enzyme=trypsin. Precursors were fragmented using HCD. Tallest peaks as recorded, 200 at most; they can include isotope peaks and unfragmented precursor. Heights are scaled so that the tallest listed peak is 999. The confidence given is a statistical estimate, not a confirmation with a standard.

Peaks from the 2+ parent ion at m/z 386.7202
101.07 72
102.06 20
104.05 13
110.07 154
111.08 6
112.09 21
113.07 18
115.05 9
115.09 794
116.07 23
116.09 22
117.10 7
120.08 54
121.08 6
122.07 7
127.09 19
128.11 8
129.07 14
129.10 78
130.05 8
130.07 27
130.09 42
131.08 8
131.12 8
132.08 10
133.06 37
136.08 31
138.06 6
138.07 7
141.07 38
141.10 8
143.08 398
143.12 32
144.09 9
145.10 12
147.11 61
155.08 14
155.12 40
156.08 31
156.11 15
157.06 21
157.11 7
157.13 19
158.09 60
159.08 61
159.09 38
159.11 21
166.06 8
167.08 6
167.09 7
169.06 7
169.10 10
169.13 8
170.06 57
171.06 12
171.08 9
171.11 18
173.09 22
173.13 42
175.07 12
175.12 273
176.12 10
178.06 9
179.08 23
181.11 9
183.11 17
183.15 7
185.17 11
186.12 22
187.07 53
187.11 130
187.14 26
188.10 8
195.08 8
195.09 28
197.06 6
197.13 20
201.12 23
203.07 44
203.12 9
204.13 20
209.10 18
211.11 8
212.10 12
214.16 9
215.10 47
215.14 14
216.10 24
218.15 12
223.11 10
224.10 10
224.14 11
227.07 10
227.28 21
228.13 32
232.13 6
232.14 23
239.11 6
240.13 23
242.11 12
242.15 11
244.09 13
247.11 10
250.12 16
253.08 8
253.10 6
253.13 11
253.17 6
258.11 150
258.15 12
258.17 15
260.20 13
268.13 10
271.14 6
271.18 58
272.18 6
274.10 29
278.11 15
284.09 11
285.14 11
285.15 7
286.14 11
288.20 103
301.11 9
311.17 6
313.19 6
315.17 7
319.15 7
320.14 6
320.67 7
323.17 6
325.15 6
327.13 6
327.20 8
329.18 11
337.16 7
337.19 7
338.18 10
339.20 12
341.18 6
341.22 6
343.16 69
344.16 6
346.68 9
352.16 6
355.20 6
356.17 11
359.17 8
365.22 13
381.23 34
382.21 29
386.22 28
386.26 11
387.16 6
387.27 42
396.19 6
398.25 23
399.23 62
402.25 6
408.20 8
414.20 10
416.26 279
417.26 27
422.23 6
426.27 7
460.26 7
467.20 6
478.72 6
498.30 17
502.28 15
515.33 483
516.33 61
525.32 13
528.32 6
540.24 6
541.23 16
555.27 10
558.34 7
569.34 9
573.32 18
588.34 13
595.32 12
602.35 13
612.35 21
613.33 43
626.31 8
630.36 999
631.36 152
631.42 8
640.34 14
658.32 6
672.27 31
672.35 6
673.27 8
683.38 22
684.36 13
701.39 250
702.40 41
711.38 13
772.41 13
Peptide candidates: {"AADVQLR": "99%"}
Calculated mass: 771.4239 Da
Share of listed intensity explained: 66%
Backbone bonds with an ion: 6 of 6
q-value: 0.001
Precursor neutral mass: 771.426 Da
Peak assignments: 630.36 -> y5, 115.09 -> a2, 515.33 -> y4, 143.08 -> b2, 416.26 -> y3, 175.12 -> y1, 701.39 -> y6, 631.36 -> y5 M+1, 258.11 -> b3, 187.11 -> int DV-CO, 288.20 -> y2, 101.07 -> immonium Q, 343.16 -> int DVQ, 399.23 -> y3-NH3, 516.33 -> y4 M+1, 159.08 -> int AD-CO, 158.09 -> y1-NH3, 271.18 -> y2-NH3, 187.07 -> int AD, 215.10 -> int DV, 613.33 -> y5-NH3, 702.40 -> y6 M+1, 228.13 -> int VQ, 417.26 -> y3 M+1, 398.25 -> y3-H2O, 116.09 -> a2 M+1, 683.38 -> y6-H2O, 112.09 -> immonium R-NH3, 612.35 -> y5-H2O, 498.30 -> y4-NH3, 258.17 -> y4²⁺, 242.15 -> int QL, 286.14 -> int ADV, 176.12 -> y1 M+1, 414.20 -> int ADVQ, 214.16 -> int QL-CO, 144.09 -> b2 M+1, 157.11 -> y1-H2O, 341.22 -> int VQL, 344.16 -> int DVQ M+1, 272.18 -> y2-NH3 M+1